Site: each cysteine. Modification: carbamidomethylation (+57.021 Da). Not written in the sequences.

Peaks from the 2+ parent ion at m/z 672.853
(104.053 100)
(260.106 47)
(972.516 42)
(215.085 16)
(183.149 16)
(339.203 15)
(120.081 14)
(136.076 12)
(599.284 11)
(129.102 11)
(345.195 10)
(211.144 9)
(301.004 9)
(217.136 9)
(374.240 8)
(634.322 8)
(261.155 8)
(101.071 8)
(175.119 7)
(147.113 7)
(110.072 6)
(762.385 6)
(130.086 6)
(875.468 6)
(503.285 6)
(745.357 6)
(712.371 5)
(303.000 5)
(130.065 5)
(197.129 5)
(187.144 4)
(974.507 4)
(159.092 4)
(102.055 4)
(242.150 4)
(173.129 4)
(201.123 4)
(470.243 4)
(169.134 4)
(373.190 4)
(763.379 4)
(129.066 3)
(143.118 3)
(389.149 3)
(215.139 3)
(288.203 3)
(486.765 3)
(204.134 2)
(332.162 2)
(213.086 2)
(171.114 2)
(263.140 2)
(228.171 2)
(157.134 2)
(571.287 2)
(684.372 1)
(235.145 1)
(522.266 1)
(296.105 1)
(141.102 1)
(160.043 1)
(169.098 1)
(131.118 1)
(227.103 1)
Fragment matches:
  147.11 y1
  204.13 y2
  261.16 y3
  374.24 y4
  503.29 y5
  634.32 y6
  762.39 y7
  875.47 y8
  972.52 y9
  486.77 y9 2+
  129.07 b2
  260.11 b3
  373.19 b4
  470.24 b5
  129.10 y1-H2O
  130.09 y1-NH3
  745.36 y7-NH3
  101.07 a2
  345.20 a4
  143.12 int LG-CO
  171.11 int LG
  183.15 int IP-CO
  211.14 int IP
  242.15 int LQ
  339.20 int PLQ
  389.15 int QME
  599.28 int PLQME
  712.37 int PLQMEL
  102.06 imm. E
  104.05 imm. M
Candidate: AGMIPLQMELGGK (almost certain)
Formula: C58H101N15O17S2; Bonds covered: 11 of 12; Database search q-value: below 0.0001; Observed mass: 1343.691 Da

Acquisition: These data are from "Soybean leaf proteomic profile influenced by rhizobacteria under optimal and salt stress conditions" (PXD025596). Source species: Glycine max. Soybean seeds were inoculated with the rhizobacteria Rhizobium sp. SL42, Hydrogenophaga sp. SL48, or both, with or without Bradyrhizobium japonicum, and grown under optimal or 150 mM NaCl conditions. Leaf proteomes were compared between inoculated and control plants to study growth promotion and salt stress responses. Recorded for this sample: material: leaf; setting: growth chamber, vermiculite; time: 28 days after planting. Digestion protease: trypsin. MS instrument: Q Exactive HF.